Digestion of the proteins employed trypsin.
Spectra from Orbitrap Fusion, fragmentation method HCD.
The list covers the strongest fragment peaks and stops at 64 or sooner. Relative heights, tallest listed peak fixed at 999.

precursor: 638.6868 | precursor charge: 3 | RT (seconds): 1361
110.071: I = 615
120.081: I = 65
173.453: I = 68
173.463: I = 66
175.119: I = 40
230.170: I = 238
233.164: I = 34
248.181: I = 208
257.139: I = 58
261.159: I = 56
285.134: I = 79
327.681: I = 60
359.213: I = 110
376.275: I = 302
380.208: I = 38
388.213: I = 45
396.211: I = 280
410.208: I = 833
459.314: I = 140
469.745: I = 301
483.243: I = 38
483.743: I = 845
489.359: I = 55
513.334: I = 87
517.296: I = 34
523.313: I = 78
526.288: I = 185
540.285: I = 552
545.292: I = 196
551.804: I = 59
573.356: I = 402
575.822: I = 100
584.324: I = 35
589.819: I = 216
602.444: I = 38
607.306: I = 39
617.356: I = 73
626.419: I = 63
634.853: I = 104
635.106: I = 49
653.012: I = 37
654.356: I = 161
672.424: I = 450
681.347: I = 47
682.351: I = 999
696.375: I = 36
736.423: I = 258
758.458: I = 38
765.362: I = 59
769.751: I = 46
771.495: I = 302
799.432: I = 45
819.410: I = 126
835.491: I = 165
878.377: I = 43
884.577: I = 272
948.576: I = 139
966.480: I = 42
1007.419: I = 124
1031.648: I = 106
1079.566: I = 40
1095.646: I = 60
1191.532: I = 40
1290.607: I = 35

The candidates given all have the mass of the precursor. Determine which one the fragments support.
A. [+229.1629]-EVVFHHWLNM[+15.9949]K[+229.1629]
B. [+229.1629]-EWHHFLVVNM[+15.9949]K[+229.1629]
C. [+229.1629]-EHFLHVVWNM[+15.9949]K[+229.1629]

B

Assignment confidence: 99%
Explained peaks: 110.071 [imm(H)]; 120.081 [imm(F)]; 230.170 [tag ion]; 233.164 [FL-CO internal]; 257.139 [HF-CO internal]; 261.159 [FL internal]; 285.134 [HF internal]; 359.213 [b1]; 376.275 [y1]; 410.208 [b4++]; 459.314 [y2-CH4SO]; 483.743 [b5++]; 517.296 [a2]; 523.313 [y2]; 540.285 [b6++]; 545.292 [b2]; 573.356 [y3-CH4SO]; 589.819 [b7++]; 617.356 [prec-CH4SO+++]; 654.356 [a3]; 672.424 [y4-CH4SO]; 682.351 [b3]; 696.375 [b9++]; 736.423 [y4]; 771.495 [y5-CH4SO]; 819.410 [b4]; 835.491 [y5]; 884.577 [y6-CH4SO]; 948.576 [y6]; 966.480 [b5]; 1031.648 [y7-CH4SO]; 1079.566 [b6]; 1095.646 [y7]